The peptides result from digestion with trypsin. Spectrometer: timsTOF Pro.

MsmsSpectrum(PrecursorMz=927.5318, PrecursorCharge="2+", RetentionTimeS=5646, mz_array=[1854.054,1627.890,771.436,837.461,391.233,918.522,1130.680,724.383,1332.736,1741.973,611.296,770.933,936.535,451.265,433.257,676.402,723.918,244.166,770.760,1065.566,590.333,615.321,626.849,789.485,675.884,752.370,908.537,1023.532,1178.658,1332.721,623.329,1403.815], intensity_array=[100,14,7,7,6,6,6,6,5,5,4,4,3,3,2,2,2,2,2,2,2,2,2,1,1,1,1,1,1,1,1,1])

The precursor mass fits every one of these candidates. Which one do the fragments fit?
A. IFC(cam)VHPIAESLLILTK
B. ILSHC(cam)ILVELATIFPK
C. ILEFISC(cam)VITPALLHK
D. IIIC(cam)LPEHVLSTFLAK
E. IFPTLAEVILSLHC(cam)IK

B: ILSHC(cam)ILVELATIFPK. The number of matched b and y ions is 0 for A, 17 for B, 2 for C, 1 for D and 0 for E.

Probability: 99%
Labelled peaks:
* 1854.054 = prec
* 1627.890 = y14
* 837.461 = b7
* 391.233 = y3
* 918.522 = y8
* 1130.680 = y10
* 724.383 = b6
* 1332.736 = b12-18
* 611.296 = b5
* 770.933 = y13^2
* 936.535 = b8
* 451.265 = b4
* 433.257 = b4-18
* 676.402 = y6
* 244.166 = y2
* 1065.566 = b9
* 789.485 = y7
* 675.884 = b12^2
* 908.537 = a8
* 1178.658 = b10
* 1403.815 = y12